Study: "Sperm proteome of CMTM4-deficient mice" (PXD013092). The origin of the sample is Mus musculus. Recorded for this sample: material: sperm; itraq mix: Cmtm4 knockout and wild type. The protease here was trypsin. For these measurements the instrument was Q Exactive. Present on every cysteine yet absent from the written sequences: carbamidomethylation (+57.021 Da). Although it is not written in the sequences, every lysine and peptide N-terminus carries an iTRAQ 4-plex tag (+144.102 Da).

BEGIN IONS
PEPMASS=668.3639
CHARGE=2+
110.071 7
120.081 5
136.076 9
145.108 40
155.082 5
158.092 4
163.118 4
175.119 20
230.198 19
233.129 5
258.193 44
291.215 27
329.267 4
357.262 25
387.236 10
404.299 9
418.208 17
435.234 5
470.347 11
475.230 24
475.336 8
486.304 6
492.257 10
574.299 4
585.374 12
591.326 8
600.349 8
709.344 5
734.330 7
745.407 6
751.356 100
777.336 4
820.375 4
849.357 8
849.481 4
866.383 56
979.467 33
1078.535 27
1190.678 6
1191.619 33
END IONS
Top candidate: LVLN[Deamidated]CVGPYR
Match confidence: 99%
PTMs: deamidation on N4
Calculated monoisotopic mass: 1334.7138 Da
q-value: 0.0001
Source protein: Saccharopine dehydrogenase-like oxidoreductase (Sccpdh, Q8R127)
Protein positions: 94-103
Protein's organism: Mus musculus
Measured neutral mass: 1334.713 Da
Order not fixed by the main ion series: P8-Y9
Labelled peaks: 175.12 [y1 +R]; 435.23 [y3 +PY]; 492.26 [y4 +G]; 591.33 [y5 +V]; 751.36 [y6 +C]; 866.38 [y7 +N[Deamidated]]; 979.47 [y8 +L]; 1078.54 [y9 +V]; 258.19 [b1 +L]; 357.26 [b2 +V]; 470.35 [b3 +L]; 585.37 [b4 +N[Deamidated]]; 745.41 [b5 +C]; 158.09 [y1-17]; 418.21 [y3-17]; 475.23 [y4-17]; 574.30 [y5-17]; 734.33 [y6-17]; 849.36 [y7-17]; 230.20 [a1]; 329.27 [a2]; 155.08 [internal-GP]; 136.08 [immonium Y]; 145.11 [tag ion]